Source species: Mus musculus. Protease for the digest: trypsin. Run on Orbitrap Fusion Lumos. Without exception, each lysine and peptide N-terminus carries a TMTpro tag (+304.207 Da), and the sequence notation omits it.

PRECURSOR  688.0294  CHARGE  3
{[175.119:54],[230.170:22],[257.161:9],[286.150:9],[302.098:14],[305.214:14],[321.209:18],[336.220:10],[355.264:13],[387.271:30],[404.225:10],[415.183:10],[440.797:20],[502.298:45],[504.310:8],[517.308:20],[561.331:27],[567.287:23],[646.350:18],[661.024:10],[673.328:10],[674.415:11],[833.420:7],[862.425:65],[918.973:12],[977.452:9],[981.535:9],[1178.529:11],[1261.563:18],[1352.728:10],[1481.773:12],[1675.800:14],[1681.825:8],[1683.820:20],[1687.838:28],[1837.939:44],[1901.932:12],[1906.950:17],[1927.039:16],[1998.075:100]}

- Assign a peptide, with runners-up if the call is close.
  {"KM[Oxidation]NSDSEELTQR": "99%"}

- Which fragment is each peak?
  {"y1": 175.119, "y2-NH3": 286.150, "intact tag": 305.214, "y3": 404.225, "y4": 517.308, "y5": 646.350, "y7": 862.425, "y8": 977.452, "y10": 1178.529, "y11-CH4SO": 1261.563, "b7-CH4SO": 1352.728, "b8-CH4SO": 1481.773}

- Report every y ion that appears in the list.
  y1, y3, y4, y5, y7, y8 and y10.

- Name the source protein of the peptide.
  Utrophin (Utrn, E9Q6R7), residues 609 to 620.

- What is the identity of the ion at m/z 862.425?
  Ion: y7. m/z: 862.425. Corresponds to the last 7 residues (SEELTQR), charge 1+.

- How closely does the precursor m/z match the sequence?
  Expected m/z 688.0292; deviation +0.3 ppm.